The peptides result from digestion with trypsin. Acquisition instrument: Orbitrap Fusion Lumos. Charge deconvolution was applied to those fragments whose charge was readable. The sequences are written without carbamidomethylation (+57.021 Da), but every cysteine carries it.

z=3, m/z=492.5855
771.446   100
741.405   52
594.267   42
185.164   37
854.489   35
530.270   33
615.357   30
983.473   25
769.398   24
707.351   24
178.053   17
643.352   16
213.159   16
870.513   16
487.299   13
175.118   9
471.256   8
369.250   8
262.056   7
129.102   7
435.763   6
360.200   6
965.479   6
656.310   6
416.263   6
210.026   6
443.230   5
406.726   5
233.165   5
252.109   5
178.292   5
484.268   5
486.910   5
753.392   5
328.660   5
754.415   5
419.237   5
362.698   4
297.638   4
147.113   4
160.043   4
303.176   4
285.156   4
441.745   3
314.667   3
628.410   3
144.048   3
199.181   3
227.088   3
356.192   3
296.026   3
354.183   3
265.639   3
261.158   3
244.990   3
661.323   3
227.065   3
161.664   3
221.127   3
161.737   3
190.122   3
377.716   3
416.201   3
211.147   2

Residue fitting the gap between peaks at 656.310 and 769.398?
Subtraction gives 113.088, which matches the residue mass of leucine or isoleucine (L/I) (113.084).

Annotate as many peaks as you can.
175.118 = y(1), 360.200 = y(3), 594.267 = y(5), 297.638 = y(5)²⁺, 707.351 = y(6), 354.183 = y(6)²⁺, 252.109 = b(2), 656.310 = b(5), 328.660 = b(5)²⁺, 769.398 = b(6), 441.745 = b(7)²⁺, 530.270 = y(5)-CH4SO, 265.639 = y(5)-CH4SO²⁺, 643.352 = y(6)-CH4SO, 661.323 = y(11)-NH3²⁺, 741.405 = a(6), 471.256 = parent-CH4SO³⁺, 486.910 = parent-NH3³⁺

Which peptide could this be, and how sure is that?
HNKEFLLSM[+15.9949]ANR, 0.99

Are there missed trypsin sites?
1 missed, following K3.